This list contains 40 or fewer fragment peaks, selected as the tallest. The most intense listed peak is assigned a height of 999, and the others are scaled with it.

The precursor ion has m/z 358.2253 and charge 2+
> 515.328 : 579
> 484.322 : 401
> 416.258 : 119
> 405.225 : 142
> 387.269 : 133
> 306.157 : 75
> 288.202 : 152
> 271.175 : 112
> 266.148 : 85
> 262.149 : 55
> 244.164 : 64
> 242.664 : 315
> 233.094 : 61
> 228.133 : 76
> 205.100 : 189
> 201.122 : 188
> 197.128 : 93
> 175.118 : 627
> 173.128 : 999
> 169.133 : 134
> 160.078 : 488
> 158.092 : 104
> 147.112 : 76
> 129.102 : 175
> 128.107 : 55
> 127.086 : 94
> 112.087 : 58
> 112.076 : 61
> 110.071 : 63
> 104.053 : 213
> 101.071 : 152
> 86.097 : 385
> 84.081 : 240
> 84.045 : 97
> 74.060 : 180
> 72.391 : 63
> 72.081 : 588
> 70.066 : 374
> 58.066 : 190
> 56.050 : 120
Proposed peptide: TVVVAAR [0.80]
Fragment matches: 175.118 -> y1; 416.258 -> y4; 515.328 -> y5; 201.122 -> b2; 158.092 -> y1-17; 74.060 -> a1; 173.128 -> a2; 72.081 -> immonium V; 112.087 -> immonium R-17

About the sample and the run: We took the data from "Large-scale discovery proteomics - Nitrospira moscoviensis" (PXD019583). The material is from Nitrospira moscoviensis. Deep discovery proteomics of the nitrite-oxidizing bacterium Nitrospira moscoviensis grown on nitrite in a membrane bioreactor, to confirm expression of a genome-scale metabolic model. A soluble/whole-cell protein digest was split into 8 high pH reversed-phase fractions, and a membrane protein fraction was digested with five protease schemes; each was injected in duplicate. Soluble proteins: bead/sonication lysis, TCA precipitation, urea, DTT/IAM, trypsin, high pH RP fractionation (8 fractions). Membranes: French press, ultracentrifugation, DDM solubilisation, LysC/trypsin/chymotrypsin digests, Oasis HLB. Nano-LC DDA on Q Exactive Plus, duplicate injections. Experimental condition: run type: fraction series; strain: M-1; genome: NZ_CP011801.1; material: cells; medium: NOB mineral salts medium with nitrite; setting: membrane bioreactor, steady state; extract: soluble protein fraction, high pH reversed-phase fractionated; fraction: high pH fraction 3. Proteolysis was carried out with trypsin.